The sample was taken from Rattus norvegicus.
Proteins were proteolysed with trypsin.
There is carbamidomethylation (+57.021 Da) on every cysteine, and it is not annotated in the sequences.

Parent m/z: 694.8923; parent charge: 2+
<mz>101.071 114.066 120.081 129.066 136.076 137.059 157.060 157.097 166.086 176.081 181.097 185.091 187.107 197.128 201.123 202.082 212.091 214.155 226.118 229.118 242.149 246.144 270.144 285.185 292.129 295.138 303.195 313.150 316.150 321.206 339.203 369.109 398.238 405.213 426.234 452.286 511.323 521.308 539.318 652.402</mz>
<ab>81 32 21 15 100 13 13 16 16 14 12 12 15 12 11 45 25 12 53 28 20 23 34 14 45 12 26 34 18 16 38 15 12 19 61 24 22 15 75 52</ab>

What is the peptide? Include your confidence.
SPQLLIYQISNL (99%)

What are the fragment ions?
101.071 Q immonium | 136.076 Y immonium | 157.097 a2 | 185.091 b2 | 229.118 y2-NH3 | 246.144 y2 | 295.138 b3-H2O | 313.150 b3 | 316.150 y3-NH3 | 339.203 PQL internal | 398.238 a4 | 405.213 IYQ internal | 426.234 b4 | 452.286 PQLL internal | 511.323 a5 | 521.308 b5-H2O | 539.318 b5 | 652.402 b6

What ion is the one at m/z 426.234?
That peak, m/z 426.234, is b4: the first 4 residues (SPQL), charge 1+.

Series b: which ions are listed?
b2, b3, b4, b5 and b6.

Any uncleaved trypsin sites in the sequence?
The peptide contains none.

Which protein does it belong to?
Ig-like domain-containing protein (ENSRNOG00000065629, A0A8I5YC48), residues 48 to 59.